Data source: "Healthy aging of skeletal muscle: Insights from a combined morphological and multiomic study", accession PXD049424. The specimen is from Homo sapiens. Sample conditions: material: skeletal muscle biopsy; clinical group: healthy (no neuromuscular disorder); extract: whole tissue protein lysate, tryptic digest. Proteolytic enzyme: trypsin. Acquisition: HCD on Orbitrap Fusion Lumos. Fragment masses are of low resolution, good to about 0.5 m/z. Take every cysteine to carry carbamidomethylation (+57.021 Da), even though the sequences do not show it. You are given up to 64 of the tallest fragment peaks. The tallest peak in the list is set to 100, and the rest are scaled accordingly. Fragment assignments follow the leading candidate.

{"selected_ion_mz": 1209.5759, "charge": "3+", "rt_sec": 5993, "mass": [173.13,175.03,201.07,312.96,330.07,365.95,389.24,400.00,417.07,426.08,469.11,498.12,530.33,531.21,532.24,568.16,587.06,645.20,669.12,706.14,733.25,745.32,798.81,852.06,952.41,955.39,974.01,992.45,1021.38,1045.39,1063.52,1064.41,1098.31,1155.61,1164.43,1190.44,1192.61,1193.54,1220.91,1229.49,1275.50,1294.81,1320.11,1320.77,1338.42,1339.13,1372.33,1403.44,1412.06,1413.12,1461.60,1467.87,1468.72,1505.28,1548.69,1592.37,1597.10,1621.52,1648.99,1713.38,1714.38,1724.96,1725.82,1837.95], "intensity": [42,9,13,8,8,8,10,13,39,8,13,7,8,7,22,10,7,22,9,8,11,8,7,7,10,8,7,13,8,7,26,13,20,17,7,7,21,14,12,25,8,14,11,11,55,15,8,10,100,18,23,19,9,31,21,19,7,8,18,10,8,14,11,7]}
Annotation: 175.03 y1 +R; 417.07 y3 +QN; 532.24 y4 +D; 645.20 y5 +I; 992.45 y8 +FTV; 1063.52 y9 +A; 1192.61 y10 +E; 1320.77 y11 +K; 1467.87 y12 +F; 798.81 y13++ +E; 1724.96 y14 +Q; 1837.95 y15 +I; 1098.31 y18++ +QTQ; 1155.61 y19++ +D; 1229.49 y20++ +F; 1294.81 y21++ +M; 1338.42 y22++ +S; 1412.06 y23++ +F; 1461.60 y24++ +V; 1548.69 y26++ +SS; 1648.99 y29++ +GGS; 1713.38 y30++ +E; 201.07 b2 +TV; 330.07 b3 +E; 1045.39 y9-H2O; 426.08 b5-H2O; 173.13 a2; 1064.41 y9 isotope; 1193.54 y10 isotope; 1468.72 y12 isotope; 1725.82 y14 isotope
Peptide call: TVEGGSSSVFSMFDQTQIQEFKEAFTVIDQNR isolated at M+1, 0.30 / TVEGGSSSVFSMFDQ[Deamidated]TQIQEFKEAFTVIDQNR, 0.20 / TVEGGSSSVFSMFDQTQ[Deamidated]IQEFKEAFTVIDQNR, 0.20 / TVEGGSSSVFSMFDQTQIQ[Deamidated]EFKEAFTVIDQNR, 0.05